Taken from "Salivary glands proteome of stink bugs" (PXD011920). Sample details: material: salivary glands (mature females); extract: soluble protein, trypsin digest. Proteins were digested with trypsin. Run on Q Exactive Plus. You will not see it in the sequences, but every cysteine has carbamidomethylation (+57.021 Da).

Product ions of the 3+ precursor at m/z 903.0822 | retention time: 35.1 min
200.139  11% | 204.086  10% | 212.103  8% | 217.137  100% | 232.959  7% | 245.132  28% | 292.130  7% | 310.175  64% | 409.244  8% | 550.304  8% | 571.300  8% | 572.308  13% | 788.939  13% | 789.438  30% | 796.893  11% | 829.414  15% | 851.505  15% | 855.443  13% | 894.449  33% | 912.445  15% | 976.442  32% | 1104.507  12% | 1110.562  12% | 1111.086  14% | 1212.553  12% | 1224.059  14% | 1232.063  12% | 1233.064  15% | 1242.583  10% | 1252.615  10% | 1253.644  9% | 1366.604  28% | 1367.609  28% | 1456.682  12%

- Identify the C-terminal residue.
  Lysine, written K.

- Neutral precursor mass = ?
  (m/z − 1.00728) × 3 = 2706.225 Da.

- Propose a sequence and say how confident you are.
  MLSATTHIGSENVDFQM[Oxidation]EQYVYK - 0.99

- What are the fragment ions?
  217.137 a2+, 245.132 b2+, 292.130 int. QY, 310.175 y2+, 409.244 y3+, 572.308 y4+, 829.414 y6+, 855.443 b8+, 894.449 b9-H2O+, 912.445 y7-CH4SO+, 976.442 y7+, 1104.507 y8+, 1232.063 y21++, 1242.583 b12+, 1366.604 y10+, 1367.609 y10+ iso1, 1456.682 b14+

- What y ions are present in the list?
  y2, y3, y4, y6, y7, y8, y10 and y21.

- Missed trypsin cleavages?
  Missed cleavages: none.

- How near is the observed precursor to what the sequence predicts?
  Against the calculated m/z of 903.0841, the error is -2.1 ppm.